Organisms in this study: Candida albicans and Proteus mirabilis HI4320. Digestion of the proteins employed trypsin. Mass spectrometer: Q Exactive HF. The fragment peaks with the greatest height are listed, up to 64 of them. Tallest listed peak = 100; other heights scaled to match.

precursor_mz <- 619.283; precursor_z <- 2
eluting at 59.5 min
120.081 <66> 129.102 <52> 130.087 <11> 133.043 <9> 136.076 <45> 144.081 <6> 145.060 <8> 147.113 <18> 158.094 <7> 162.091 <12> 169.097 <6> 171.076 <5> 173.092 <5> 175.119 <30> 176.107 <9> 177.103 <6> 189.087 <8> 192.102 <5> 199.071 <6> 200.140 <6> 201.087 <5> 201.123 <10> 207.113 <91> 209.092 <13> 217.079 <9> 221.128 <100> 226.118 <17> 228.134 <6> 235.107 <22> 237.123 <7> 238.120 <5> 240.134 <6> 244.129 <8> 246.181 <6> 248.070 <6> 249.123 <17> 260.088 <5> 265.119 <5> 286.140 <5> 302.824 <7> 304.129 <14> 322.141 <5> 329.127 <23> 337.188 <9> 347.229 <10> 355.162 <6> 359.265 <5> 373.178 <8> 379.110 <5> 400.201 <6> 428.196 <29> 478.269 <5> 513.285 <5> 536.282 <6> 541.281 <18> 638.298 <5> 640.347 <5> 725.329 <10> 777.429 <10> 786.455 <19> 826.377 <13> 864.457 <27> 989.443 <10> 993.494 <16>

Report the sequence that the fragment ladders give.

The 2+ precursor ion, m/z 619.283, has neutral mass 1236.551 Da.

y series, read from the C-terminus, beginning at water plus a proton (19.018):
y1 147.113: +128.095 = K
y3 347.229: +200.116 = a gap that may be L/I + S, or T + V (this step gives no order)
y4 478.269: +131.040 = M
y5 638.298: +160.029 = C(+57.02)
y6 725.329: +87.031 = S
y7 826.377: +101.048 = T
y8 989.443: +163.066 = Y
From: last y ion; to: whole peptide (MH+); difference: 248.12 = a gap that may be F + T (this step gives no order)

The steps fix [248.12 Da]YTSC[Carbamidomethyl]M[200.116 Da]K, where a mass stands for residues that they leave open.

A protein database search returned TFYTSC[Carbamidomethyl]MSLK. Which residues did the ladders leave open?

The gap of 248.12 is TF, calculated 248.116.
The gap of 200.116 is SL, calculated 200.116.
Calculated mass 1236.552 Da; observed 1236.551 Da.

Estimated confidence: 0.99
Annotated peaks: {"147.113": "y1+", "347.229": "y3+", "478.269": "y4+", "638.298": "y5+", "725.329": "y6+", "826.377": "y7+", "989.443": "y8+", "249.123": "b2+", "129.102": "y1-H2O+", "130.087": "y1-NH3+", "221.128": "a2+", "379.110": "int SC[Carbamidomethyl]M", "120.081": "F immonium", "133.043": "C(cam) immonium", "136.076": "Y immonium"}